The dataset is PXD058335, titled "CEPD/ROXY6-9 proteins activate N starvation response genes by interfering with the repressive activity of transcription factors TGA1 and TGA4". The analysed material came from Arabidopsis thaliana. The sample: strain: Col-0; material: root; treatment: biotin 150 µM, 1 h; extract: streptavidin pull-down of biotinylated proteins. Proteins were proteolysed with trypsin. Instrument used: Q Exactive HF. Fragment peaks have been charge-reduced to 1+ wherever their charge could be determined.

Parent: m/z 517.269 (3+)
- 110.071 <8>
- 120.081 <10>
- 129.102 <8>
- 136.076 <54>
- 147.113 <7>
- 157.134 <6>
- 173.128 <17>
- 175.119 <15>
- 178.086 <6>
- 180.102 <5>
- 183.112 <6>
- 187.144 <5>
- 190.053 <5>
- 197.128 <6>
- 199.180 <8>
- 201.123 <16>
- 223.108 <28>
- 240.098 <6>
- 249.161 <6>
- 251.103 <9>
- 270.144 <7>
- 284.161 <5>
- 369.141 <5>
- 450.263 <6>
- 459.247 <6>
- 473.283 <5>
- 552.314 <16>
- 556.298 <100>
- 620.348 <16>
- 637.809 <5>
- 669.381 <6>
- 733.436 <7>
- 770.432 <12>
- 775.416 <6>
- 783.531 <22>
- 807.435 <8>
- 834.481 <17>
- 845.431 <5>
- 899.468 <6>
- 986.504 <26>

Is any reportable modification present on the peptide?
No, none.

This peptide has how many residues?
13 residues long.

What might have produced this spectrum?
YSSLISETIPFHR
Estimated confidence: 90%

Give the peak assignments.
110.07  imm(H)
120.08  imm(F)
136.08  imm(Y)
173.13  int SL-CO
175.12  y(1)
183.11  int SL-H2O
201.12  int SL
223.11  a(2)
251.10  b(2)
459.25  y(3)
556.30  y(4)
669.38  y(5)
770.43  y(6)
899.47  y(7)
986.50  y(8)

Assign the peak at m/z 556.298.
m/z 556.298, ion y(4), the last 4 residues (PFHR), charge 1+.